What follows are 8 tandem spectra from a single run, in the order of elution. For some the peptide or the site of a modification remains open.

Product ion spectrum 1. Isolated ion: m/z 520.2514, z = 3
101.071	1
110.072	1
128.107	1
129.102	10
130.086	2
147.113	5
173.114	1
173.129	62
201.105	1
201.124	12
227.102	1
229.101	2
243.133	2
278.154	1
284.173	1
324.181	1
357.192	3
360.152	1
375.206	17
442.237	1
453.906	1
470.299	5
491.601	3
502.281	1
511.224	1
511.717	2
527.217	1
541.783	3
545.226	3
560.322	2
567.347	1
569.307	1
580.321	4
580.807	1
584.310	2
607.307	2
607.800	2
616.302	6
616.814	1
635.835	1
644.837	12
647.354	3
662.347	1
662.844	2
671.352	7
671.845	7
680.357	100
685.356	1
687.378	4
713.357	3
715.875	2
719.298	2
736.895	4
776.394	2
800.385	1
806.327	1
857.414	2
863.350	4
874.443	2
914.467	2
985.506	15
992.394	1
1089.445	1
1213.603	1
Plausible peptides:
* KLEVPEGSC[Propionamide]CSAHK (tentative)
Neutral mass: 1557.732 Da
Annotated peaks:
101.071	1	n/a
110.072	1	immonium H
128.107	1	n/a
129.102	10	y1-H2O
130.086	2	y1-NH3
147.113	5	y1
173.114	1	n/a
173.129	62	n/a
201.105	1	n/a
201.124	12	n/a
227.102	1	n/a
229.101	2	n/a
243.133	2	n/a
278.154	1	n/a
284.173	1	y2
324.181	1	n/a
357.192	3	n/a
360.152	1	y6++
375.206	17	n/a
442.237	1	y4
453.906	1	n/a
470.299	5	b4
491.601	3	n/a
502.281	1	n/a
511.224	1	n/a
511.717	2	n/a
527.217	1	n/a
541.783	3	n/a
545.226	3	y10++
560.322	2	n/a
567.347	1	b5
569.307	1	n/a
580.321	4	n/a
580.807	1	n/a
584.310	2	n/a
607.307	2	n/a
607.800	2	n/a
616.302	6	n/a
616.814	1	n/a
635.835	1	n/a
644.837	12	n/a
647.354	3	n/a
662.347	1	n/a
662.844	2	n/a
671.352	7	n/a
671.845	7	n/a
680.357	100	n/a
685.356	1	n/a
687.378	4	n/a
713.357	3	n/a
715.875	2	n/a
719.298	2	y6
736.895	4	n/a
776.394	2	n/a
800.385	1	n/a
806.327	1	y7
857.414	2	n/a
863.350	4	y8
874.443	2	n/a
914.467	2	n/a
985.506	15	n/a
992.394	1	y9
1089.445	1	y10
1213.603	1	n/a

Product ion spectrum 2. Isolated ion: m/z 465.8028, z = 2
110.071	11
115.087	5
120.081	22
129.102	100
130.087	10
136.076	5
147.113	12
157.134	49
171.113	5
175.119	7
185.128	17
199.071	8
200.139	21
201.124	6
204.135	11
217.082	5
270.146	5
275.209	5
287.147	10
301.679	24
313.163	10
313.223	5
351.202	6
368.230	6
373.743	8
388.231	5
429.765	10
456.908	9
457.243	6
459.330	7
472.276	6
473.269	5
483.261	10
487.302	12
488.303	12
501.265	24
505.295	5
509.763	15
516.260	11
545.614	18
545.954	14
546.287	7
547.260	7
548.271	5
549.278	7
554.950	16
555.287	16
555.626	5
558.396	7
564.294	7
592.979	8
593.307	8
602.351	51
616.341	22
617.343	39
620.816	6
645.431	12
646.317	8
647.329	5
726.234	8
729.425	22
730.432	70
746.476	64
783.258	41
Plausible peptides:
* AITSVLAKK (firm)
Mods: none
Neutral mass: 929.591 Da
Annotated peaks:
110.071	11	n/a
115.087	5	n/a
120.081	22	n/a
129.102	100	y1-H2O
130.087	10	y1-NH3
136.076	5	n/a
147.113	12	y1
157.134	49	a2
171.113	5	n/a
175.119	7	n/a
185.128	17	b2
199.071	8	n/a
200.139	21	n/a
201.124	6	n/a
204.135	11	n/a
217.082	5	n/a
270.146	5	n/a
275.209	5	y2
287.147	10	n/a
301.679	24	n/a
313.163	10	n/a
313.223	5	int(LAK)
351.202	6	n/a
368.230	6	n/a
373.743	8	y7++
388.231	5	n/a
429.765	10	n/a
456.908	9	n/a
457.243	6	n/a
459.330	7	y4
472.276	6	b5
473.269	5	n/a
483.261	10	n/a
487.302	12	n/a
488.303	12	n/a
501.265	24	n/a
505.295	5	n/a
509.763	15	n/a
516.260	11	n/a
545.614	18	n/a
545.954	14	n/a
546.287	7	n/a
547.260	7	n/a
548.271	5	n/a
549.278	7	n/a
554.950	16	n/a
555.287	16	n/a
555.626	5	n/a
558.396	7	y5
564.294	7	n/a
592.979	8	n/a
593.307	8	n/a
602.351	51	n/a
616.341	22	n/a
617.343	39	n/a
620.816	6	n/a
645.431	12	y6
646.317	8	n/a
647.329	5	n/a
726.234	8	n/a
729.425	22	n/a
730.432	70	n/a
746.476	64	y7
783.258	41	n/a

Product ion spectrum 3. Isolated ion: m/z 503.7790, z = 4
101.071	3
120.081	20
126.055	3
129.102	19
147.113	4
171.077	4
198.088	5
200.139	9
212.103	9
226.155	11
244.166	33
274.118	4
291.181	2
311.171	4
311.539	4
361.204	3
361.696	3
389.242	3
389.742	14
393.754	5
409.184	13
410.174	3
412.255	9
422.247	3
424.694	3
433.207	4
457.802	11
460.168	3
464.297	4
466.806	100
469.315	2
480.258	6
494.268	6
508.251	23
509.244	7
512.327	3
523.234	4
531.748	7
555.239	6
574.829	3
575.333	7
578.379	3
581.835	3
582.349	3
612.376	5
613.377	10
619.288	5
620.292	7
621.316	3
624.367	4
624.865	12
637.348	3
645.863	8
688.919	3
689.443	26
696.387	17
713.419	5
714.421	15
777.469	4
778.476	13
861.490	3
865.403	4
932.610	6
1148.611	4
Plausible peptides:
* QS[Dehydrated]PNVLTQDDPRPLPKPK (tentative)
* QSPNVLT[Dehydrated]QDDPRPLPKPK (speculative)
Neutral mass: 2011.087 Da
Annotated peaks under the best match:
101.071	3	a1
120.081	20	n/a
126.055	3	n/a
129.102	19	y1-H2O
147.113	4	y1
171.077	4	n/a
198.088	5	b2
200.139	9	n/a
212.103	9	int(PN)
226.155	11	y2-H2O
244.166	33	y2
274.118	4	n/a
291.181	2	n/a
311.171	4	int(PNV)
311.539	4	y8+++
361.204	3	n/a
361.696	3	n/a
389.242	3	n/a
389.742	14	n/a
393.754	5	n/a
409.184	13	b4
410.174	3	n/a
412.255	9	n/a
422.247	3	n/a
424.694	3	n/a
433.207	4	n/a
457.802	11	n/a
460.168	3	int(TQDD)
464.297	4	int(PRPL)
466.806	100	y8++
469.315	2	y4
480.258	6	a5
494.268	6	n/a
508.251	23	b5
509.244	7	n/a
512.327	3	n/a
523.234	4	n/a
531.748	7	n/a
555.239	6	n/a
574.829	3	n/a
575.333	7	n/a
578.379	3	n/a
581.835	3	y10++
582.349	3	n/a
612.376	5	n/a
613.377	10	n/a
619.288	5	n/a
620.292	7	n/a
621.316	3	n/a
624.367	4	n/a
624.865	12	n/a
637.348	3	y11-NH3++
645.863	8	y11++
688.919	3	n/a
689.443	26	int(PRPLPK)
696.387	17	y12++
713.419	5	n/a
714.421	15	n/a
777.469	4	n/a
778.476	13	n/a
861.490	3	n/a
865.403	4	n/a
932.610	6	y8
1148.611	4	n/a

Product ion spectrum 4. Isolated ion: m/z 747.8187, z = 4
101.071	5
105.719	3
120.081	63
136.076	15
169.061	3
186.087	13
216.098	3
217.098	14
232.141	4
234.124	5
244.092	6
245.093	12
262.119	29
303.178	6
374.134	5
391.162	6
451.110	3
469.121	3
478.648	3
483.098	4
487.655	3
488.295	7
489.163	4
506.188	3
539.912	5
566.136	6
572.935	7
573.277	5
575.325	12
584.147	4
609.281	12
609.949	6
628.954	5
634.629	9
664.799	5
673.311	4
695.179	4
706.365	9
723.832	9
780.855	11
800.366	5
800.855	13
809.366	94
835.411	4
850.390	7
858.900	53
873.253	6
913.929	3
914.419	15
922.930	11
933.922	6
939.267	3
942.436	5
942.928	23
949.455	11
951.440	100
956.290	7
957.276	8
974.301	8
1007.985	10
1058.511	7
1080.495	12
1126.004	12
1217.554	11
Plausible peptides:
* FNEDCYCT[Dehydrated]IGQVGNTQH[Oxidation]MNEMSGKAGR (speculative)
* FNEDCYCT[Dehydrated]IGQVGNTQHM[Oxidation]NEMSGKAGR (speculative)
* FNEDCYCTIGQVGNT[Dehydrated]QHM[Oxidation]NEMSGKAGR (speculative)
Neutral mass: 2987.246 Da
Annotated peaks under the best match:
101.071	5	immonium Q
105.719	3	n/a
120.081	63	immonium F
136.076	15	immonium Y
169.061	3	n/a
186.087	13	n/a
216.098	3	n/a
217.098	14	n/a
232.141	4	y2
234.124	5	a2
244.092	6	n/a
245.093	12	b2-NH3
262.119	29	b2
303.178	6	y3
374.134	5	b3-NH3
391.162	6	b3
451.110	3	n/a
469.121	3	n/a
478.648	3	n/a
483.098	4	n/a
487.655	3	n/a
488.295	7	y5
489.163	4	b4-NH3
506.188	3	b4
539.912	5	n/a
566.136	6	n/a
572.935	7	n/a
573.277	5	n/a
575.325	12	y6
584.147	4	n/a
609.281	12	n/a
609.949	6	n/a
628.954	5	n/a
634.629	9	n/a
664.799	5	n/a
673.311	4	n/a
695.179	4	n/a
706.365	9	y7
723.832	9	n/a
780.855	11	n/a
800.366	5	n/a
800.855	13	n/a
809.366	94	n/a
835.411	4	y8
850.390	7	n/a
858.900	53	n/a
873.253	6	n/a
913.929	3	n/a
914.419	15	n/a
922.930	11	n/a
933.922	6	n/a
939.267	3	n/a
942.436	5	n/a
942.928	23	n/a
949.455	11	y9
951.440	100	n/a
956.290	7	n/a
957.276	8	n/a
974.301	8	n/a
1007.985	10	n/a
1058.511	7	n/a
1080.495	12	y10
1126.004	12	n/a
1217.554	11	n/a

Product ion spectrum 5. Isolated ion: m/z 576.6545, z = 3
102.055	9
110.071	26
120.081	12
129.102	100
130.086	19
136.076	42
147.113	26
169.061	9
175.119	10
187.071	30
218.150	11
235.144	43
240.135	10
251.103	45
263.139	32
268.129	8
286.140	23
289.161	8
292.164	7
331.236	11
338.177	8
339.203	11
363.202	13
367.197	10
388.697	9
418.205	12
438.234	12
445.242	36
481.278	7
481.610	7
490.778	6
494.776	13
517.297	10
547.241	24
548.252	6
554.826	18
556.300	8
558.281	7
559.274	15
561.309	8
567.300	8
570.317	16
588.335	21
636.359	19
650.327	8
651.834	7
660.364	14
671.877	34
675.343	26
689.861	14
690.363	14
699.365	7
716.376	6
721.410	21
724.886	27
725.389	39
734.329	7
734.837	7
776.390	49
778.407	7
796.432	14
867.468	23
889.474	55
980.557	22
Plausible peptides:
* EGVVAYKLAAHAADLAK with an M+1 precursor (firm)
Mods: none
Neutral mass: 1726.942 Da (M+1 peak)
Annotated peaks:
102.055	9	a1
110.071	26	immonium H
120.081	12	n/a
129.102	100	y1-H2O
130.086	19	y1-NH3
136.076	42	immonium Y
147.113	26	y1
169.061	9	b2-H2O
175.119	10	n/a
187.071	30	b2
218.150	11	y2
235.144	43	n/a
240.135	10	n/a
251.103	45	n/a
263.139	32	n/a
268.129	8	b3-H2O
286.140	23	b3
289.161	8	n/a
292.164	7	int(YK)
331.236	11	y3
338.177	8	n/a
339.203	11	n/a
363.202	13	y7++
367.197	10	b4-H2O
388.697	9	n/a
418.205	12	n/a
438.234	12	b5-H2O
445.242	36	n/a
481.278	7	y14+++
481.610	7	y14+++ M+1
490.778	6	y10++
494.776	13	n/a
517.297	10	y5
547.241	24	n/a
548.252	6	n/a
554.826	18	y11++
556.300	8	n/a
558.281	7	n/a
559.274	15	n/a
561.309	8	b11-H2O++
567.300	8	n/a
570.317	16	b11++
588.335	21	y6
636.359	19	y12++
650.327	8	n/a
651.834	7	n/a
660.364	14	n/a
671.877	34	y13++
675.343	26	n/a
689.861	14	b14-H2O++
690.363	14	b14-H2O++ M+1
699.365	7	n/a
716.376	6	n/a
721.410	21	y14++
724.886	27	n/a
725.389	39	y7
734.329	7	n/a
734.837	7	n/a
776.390	49	n/a
778.407	7	n/a
796.432	14	y8
867.468	23	y9
889.474	55	n/a
980.557	22	y10

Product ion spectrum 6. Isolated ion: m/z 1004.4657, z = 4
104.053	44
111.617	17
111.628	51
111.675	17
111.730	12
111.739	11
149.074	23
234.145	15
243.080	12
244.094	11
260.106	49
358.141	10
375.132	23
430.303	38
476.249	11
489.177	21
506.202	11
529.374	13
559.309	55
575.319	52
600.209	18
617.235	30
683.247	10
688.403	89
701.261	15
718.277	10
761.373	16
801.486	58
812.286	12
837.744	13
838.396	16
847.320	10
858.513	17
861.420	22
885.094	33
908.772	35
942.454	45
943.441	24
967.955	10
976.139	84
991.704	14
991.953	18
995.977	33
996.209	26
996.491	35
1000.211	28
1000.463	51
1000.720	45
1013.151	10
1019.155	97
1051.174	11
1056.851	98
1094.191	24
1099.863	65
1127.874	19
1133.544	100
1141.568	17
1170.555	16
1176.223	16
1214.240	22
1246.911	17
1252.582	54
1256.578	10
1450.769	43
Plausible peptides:
* MQDNQTELETTAAANDTSC[Propionamide]SCPSARELAVTRFQQAR (speculative)
Neutral mass: 4013.834 Da
Annotated peaks:
104.053	44	immonium M
111.617	17	n/a
111.628	51	n/a
111.675	17	n/a
111.730	12	n/a
111.739	11	n/a
149.074	23	n/a
234.145	15	n/a
243.080	12	b2-NH3
244.094	11	int(QD)
260.106	49	b2
358.141	10	n/a
375.132	23	b3
430.303	38	n/a
476.249	11	n/a
489.177	21	b4
506.202	11	n/a
529.374	13	n/a
559.309	55	n/a
575.319	52	n/a
600.209	18	b5-NH3
617.235	30	b5
683.247	10	n/a
688.403	89	n/a
701.261	15	b6-NH3
718.277	10	b6
761.373	16	y20+++
801.486	58	n/a
812.286	12	n/a
837.744	13	y22+++
838.396	16	n/a
847.320	10	b7
858.513	17	n/a
861.420	22	y23+++
885.094	33	y24+++
908.772	35	y25+++
942.454	45	y26+++
943.441	24	n/a
967.955	10	n/a
976.139	84	y27+++
991.704	14	n/a
991.953	18	n/a
995.977	33	n/a
996.209	26	n/a
996.491	35	n/a
1000.211	28	prec-NH3++++
1000.463	51	prec-NH3++++ M+1
1000.720	45	prec-NH3++++ M+2
1013.151	10	n/a
1019.155	97	y28+++
1051.174	11	n/a
1056.851	98	y29+++
1094.191	24	n/a
1099.863	65	y30+++
1127.874	19	n/a
1133.544	100	y31+++
1141.568	17	y20++
1170.555	16	n/a
1176.223	16	y32+++
1214.240	22	y33+++
1246.911	17	n/a
1252.582	54	y34+++
1256.578	10	n/a
1450.769	43	n/a

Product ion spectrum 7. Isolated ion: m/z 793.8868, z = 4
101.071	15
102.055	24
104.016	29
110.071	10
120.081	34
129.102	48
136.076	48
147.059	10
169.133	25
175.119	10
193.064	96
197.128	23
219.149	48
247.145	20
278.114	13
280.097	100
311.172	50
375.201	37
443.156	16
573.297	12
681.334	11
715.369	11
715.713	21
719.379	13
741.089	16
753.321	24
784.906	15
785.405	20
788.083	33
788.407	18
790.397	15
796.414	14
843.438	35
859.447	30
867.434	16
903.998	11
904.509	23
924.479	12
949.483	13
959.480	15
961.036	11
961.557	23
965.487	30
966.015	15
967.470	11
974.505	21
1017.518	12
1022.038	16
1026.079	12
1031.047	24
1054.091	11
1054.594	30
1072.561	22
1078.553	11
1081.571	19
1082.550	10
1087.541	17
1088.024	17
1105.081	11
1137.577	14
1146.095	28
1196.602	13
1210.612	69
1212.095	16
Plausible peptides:
* FVQITSGGLKESHPHDITITEEPVNYSC[Propionamide] (tentative)
Neutral mass: 3171.518 Da
Annotated peaks:
101.071	15	immonium Q
102.055	24	immonium E
104.016	29	n/a
110.071	10	immonium H
120.081	34	immonium F
129.102	48	n/a
136.076	48	immonium Y
147.059	10	n/a
169.133	25	int(PV-CO)
175.119	10	n/a
193.064	96	y1
197.128	23	int(PV)
219.149	48	a2
247.145	20	b2
278.114	13	int(NY)
280.097	100	y2
311.172	50	int(PVN)
375.201	37	b3
443.156	16	y3
573.297	12	n/a
681.334	11	n/a
715.369	11	b7-H2O
715.713	21	n/a
719.379	13	n/a
741.089	16	n/a
753.321	24	y6
784.906	15	n/a
785.405	20	n/a
788.083	33	n/a
788.407	18	n/a
790.397	15	b8
796.414	14	n/a
843.438	35	n/a
859.447	30	n/a
867.434	16	b16++
903.998	11	n/a
904.509	23	n/a
924.479	12	n/a
949.483	13	n/a
959.480	15	n/a
961.036	11	n/a
961.557	23	n/a
965.487	30	b18-H2O++
966.015	15	n/a
967.470	11	n/a
974.505	21	b18++
1017.518	12	n/a
1022.038	16	b19-H2O++
1026.079	12	n/a
1031.047	24	b19++
1054.091	11	n/a
1054.594	30	n/a
1072.561	22	b20-H2O++
1078.553	11	n/a
1081.571	19	b20++
1082.550	10	n/a
1087.541	17	n/a
1088.024	17	n/a
1105.081	11	n/a
1137.577	14	b21-NH3++
1146.095	28	b21++
1196.602	13	n/a
1210.612	69	b22++
1212.095	16	n/a

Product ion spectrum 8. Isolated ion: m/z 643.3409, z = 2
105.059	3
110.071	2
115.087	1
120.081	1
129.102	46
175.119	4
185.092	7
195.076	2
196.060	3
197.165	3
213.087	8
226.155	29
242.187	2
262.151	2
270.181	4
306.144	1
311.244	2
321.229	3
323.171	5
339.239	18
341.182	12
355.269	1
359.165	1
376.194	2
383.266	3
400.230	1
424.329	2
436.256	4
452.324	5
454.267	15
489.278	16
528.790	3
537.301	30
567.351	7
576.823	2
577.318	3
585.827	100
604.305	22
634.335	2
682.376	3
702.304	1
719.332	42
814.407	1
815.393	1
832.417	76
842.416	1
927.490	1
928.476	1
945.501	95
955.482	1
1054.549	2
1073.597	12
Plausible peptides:
* DPKLIDDLNSR (firm)
Mods: none
Neutral mass: 1284.667 Da
Annotated peaks:
105.059	3	n/a
110.071	2	n/a
115.087	1	n/a
120.081	1	n/a
129.102	46	n/a
175.119	4	y1
185.092	7	a2
195.076	2	b2-H2O
196.060	3	n/a
197.165	3	n/a
213.087	8	b2
226.155	29	int(PK)
242.187	2	int(KL)
262.151	2	y2
270.181	4	n/a
306.144	1	n/a
311.244	2	n/a
321.229	3	n/a
323.171	5	b3-H2O
339.239	18	int(PKL)
341.182	12	b3
355.269	1	int(KLI)
359.165	1	y3-NH3
376.194	2	y3
383.266	3	n/a
400.230	1	n/a
424.329	2	n/a
436.256	4	b4-H2O
452.324	5	int(PKLI)
454.267	15	b4
489.278	16	y4
528.790	3	y9-NH3++
537.301	30	y9++
567.351	7	b5
576.823	2	y10-H2O++
577.318	3	y10-NH3++
585.827	100	y10++
604.305	22	y5
634.335	2	prec-H2O++
682.376	3	b6
702.304	1	y6-NH3
719.332	42	y6
814.407	1	y7-H2O
815.393	1	y7-NH3
832.417	76	y7
842.416	1	n/a
927.490	1	y8-H2O
928.476	1	y8-NH3
945.501	95	y8
955.482	1	n/a
1054.549	2	n/a
1073.597	12	y9

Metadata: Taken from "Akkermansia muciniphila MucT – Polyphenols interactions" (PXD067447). Organism: Akkermansia muciniphila ATCC BAA-835. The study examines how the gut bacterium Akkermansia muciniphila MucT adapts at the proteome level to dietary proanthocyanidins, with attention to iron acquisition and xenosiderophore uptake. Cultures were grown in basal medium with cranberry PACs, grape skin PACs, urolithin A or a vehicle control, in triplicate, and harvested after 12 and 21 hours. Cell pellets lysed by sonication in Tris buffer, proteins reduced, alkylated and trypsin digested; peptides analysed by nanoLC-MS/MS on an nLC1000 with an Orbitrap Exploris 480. Sample conditions: strain: MucT (ATCC BAA-835); material: cells; medium: basal medium; treatment: vehicle control; time: 21 h. Digestion enzyme: trypsin. Recorded with HCD fragmentation (instrument: Orbitrap Exploris 480).